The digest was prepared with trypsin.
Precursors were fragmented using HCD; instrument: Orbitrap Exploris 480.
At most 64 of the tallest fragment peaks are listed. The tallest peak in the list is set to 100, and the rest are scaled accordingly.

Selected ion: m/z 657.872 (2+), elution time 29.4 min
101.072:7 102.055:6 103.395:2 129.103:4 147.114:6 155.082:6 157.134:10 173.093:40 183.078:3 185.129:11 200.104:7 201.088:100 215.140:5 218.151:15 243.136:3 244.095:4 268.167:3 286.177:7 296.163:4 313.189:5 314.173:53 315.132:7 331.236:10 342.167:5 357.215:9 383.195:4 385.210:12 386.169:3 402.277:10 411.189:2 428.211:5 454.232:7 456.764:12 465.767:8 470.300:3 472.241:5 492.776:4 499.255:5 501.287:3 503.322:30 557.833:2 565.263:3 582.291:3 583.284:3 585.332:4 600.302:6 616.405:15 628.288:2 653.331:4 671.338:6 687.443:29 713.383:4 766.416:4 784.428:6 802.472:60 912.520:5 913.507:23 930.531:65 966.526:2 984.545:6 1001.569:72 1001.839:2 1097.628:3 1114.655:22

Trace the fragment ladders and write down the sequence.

Neutral precursor mass: 1313.729 Da, from m/z 657.872 at charge 2+.

y ladder (C-terminus first), start = water + proton (19.018):
y1 147.114: +128.096 = K
y2 218.151: +71.037 = A
y3 331.236: +113.085 = L/I
y4 402.277: +71.041 = A
y5 503.322: +101.045 = T
y6 616.405: +113.083 = L/I
y7 687.443: +71.038 = A
y8 802.472: +115.029 = D
y9 930.531: +128.059 = Q
y10 1001.569: +71.038 = A
y11 1114.655: +113.086 = L/I
From the last y ion to the whole peptide (MH+): 200.08 = a gap that may be A + E, or C + P (this step gives no order)

The b series goes from the N-terminus, and its starting value is a proton (1.007):
b2 201.088: +200.081 = a gap that may be A + E, or C + P (this step gives no order)
b3 314.173: +113.085 = L/I
b4 385.210: +71.037 = A

Combined: <200.081>LAQDALTALAK. These steps give only the mass of each gap. Mass does not tell L from I, so L stands for either.

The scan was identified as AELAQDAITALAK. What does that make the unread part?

The gap of 200.081 is AE, calculated 200.080.
The whole peptide comes to 1313.719 Da, against 1313.729 measured.

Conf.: 0.99
Fragment matches: 201.088 (b2) | 1001.569 (y10) | 930.531 (y9) | 802.472 (y8) | 314.173 (b3) | 173.093 (a2) | 503.322 (y5) | 687.443 (y7) | 913.507 (y9-NH3) | 1114.655 (y11) | 616.405 (y6) | 218.151 (y2) | 456.764 (y9-H2O^2) | 385.210 (b4) | 185.129 (internal-LA) | 402.277 (y4) | 331.236 (y3) | 157.134 (internal-LA-CO) | 357.215 (a4) | 465.767 (y9^2) | 286.177 (a3) | 101.072 (Q immonium) | 200.104 (internal-AQ) | 315.132 (internal-AQD) | 147.114 (y1) | 984.545 (y10-NH3) | 102.055 (E immonium) | 313.189 (internal-LAQ) | 215.140 (internal-IT) | 912.520 (y9-H2O) | 129.103 (y1-H2O) | 296.163 (b3-H2O) | 244.095 (internal-QD) | 492.776 (y10-NH3^2) | 386.169 (internal-AQDA) | 1097.628 (y11-NH3) | 501.287 (y10^2) | 243.136 (internal-EL) | 183.078 (b2-H2O) | 557.833 (y11^2)